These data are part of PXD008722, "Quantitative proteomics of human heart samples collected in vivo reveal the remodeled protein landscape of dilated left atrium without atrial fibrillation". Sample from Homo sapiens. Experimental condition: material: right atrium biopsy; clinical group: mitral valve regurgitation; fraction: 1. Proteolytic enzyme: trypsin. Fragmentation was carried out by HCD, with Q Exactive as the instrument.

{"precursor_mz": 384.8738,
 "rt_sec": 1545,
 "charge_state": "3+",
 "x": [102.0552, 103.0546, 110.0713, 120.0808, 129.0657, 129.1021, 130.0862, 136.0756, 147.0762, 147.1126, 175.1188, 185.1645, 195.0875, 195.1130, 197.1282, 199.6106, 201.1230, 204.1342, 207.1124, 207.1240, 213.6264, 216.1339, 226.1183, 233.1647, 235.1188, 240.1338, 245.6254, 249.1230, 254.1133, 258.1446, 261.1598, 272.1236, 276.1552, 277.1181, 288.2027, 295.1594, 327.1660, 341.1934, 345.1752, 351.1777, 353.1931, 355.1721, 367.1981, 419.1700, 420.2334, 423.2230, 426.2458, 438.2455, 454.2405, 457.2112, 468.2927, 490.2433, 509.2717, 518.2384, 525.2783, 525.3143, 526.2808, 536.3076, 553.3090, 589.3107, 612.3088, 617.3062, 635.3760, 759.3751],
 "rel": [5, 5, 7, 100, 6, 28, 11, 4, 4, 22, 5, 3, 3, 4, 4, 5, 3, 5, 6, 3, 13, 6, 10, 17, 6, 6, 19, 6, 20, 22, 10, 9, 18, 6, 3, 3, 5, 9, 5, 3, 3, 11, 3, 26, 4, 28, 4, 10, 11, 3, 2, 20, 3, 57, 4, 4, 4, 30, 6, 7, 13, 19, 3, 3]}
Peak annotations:
m/z 147.1126: y1
m/z 276.1552: y2
m/z 423.2230: y3
m/z 536.3076: y4
m/z 635.3760: y5
m/z 419.1700: b3
m/z 518.2384: b4
m/z 617.3062: b5
m/z 129.1021: y1-H2O
m/z 130.0862: y1-NH3
m/z 258.1446: y2-H2O
m/z 355.1721: b3-CH4SO
m/z 454.2405: b4-CH4SO
m/z 553.3090: b5-CH4SO
m/z 490.2433: a4
m/z 589.3107: a5
m/z 233.1647: int(LF-CO)
m/z 249.1230: int(FE-CO)
m/z 261.1598: int(LF)
m/z 277.1181: int(FE)
m/z 102.0552: E immonium
m/z 120.0808: F immonium
Ranked matches:
1. M[Oxidation]RDVVLFEK [high, 99%]
Modifications: oxidation on M1; Calculated monoisotopic mass: 1151.6009 Da; Precursor mass error: -1.1 ppm; Intensity explained: 66%; Observed mass: 1151.600 Da